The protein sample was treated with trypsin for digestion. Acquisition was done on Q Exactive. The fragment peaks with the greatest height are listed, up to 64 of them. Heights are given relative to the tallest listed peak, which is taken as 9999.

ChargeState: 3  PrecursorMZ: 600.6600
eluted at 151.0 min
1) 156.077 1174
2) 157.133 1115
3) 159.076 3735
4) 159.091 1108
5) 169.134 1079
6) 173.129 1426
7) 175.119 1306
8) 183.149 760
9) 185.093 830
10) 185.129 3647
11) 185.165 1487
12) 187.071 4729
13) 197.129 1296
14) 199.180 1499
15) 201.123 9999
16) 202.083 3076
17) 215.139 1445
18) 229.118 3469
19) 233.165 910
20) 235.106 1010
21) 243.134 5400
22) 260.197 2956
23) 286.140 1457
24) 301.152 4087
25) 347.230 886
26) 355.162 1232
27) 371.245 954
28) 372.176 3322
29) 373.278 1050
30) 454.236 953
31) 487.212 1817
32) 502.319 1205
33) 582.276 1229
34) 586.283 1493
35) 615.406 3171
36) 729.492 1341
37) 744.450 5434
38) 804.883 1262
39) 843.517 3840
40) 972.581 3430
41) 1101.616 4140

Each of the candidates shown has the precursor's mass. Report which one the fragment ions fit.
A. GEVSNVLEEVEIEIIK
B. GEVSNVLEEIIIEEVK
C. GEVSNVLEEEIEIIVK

Answer: A

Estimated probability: 99%
Explained peaks: a2 (159.08), b2 (187.07), y2 (260.20), b3 (286.14), VSN internal (301.15), b4-18 (355.16), LEE internal (372.18), y3 (373.28), b5 (487.21), y4 (502.32), b6 (586.28), y5 (615.41), y6 (744.45), y7 (843.52), y9 (1101.62)